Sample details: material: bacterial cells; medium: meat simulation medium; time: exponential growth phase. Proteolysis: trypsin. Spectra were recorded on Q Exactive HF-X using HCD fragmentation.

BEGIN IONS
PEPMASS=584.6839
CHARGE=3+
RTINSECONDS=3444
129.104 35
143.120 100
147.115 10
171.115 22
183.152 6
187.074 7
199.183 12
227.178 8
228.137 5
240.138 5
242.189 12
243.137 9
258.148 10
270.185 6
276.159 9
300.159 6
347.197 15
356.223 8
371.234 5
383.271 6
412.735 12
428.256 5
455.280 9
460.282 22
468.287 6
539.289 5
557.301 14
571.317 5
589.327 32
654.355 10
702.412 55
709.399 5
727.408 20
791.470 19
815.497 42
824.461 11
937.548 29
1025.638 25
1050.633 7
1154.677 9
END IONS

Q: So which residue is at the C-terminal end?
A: K = lysine.

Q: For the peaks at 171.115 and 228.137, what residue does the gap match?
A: They sit 57.022 apart, and that matches glycine (G) (residue mass 57.021).

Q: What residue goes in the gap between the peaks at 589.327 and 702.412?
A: The spacing comes out at 113.085. That corresponds to leucine or isoleucine (L/I), residue mass 113.084.

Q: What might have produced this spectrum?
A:
#1 GIGELKEPIILELAEK	99%

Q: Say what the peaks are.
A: y1-H2O = 129.104 | a2 = 143.120 | y1 = 147.115 | b2 = 171.115 | int(GE) = 187.074 | int(II-CO) = 199.183 | int(II) = 227.178 | b3 = 228.137 | int(LK) = 242.189 | int(EL) = 243.137 | y2-H2O = 258.148 | y2 = 276.159 | int(IGE) = 300.159 | y3 = 347.197 | int(ILE) = 356.223 | int(ELK) = 371.234 | b8++ = 412.735 | int(GELK) = 428.256 | y4 = 460.282 | int(LKEP) = 468.287 | y5-H2O = 571.317 | y5 = 589.327 | y6 = 702.412 | b7-H2O = 709.399 | b7 = 727.408 | y14++ = 791.470 | y7 = 815.497 | b8 = 824.461 | b9 = 937.548 | y9 = 1025.638 | b10 = 1050.633 | y10 = 1154.677

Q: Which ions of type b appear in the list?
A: b2, b3, b7, b8, b9 and b10.

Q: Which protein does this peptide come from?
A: Aldo/keto reductase (C122C_1179, A0A9Q3SVG5, Leuconostoc gasicomitatum), residues 196 to 211.

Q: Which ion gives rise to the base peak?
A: m/z 143.120 is labelled a2, which refers to the first 2 residues (GI), charge 1+, minus CO.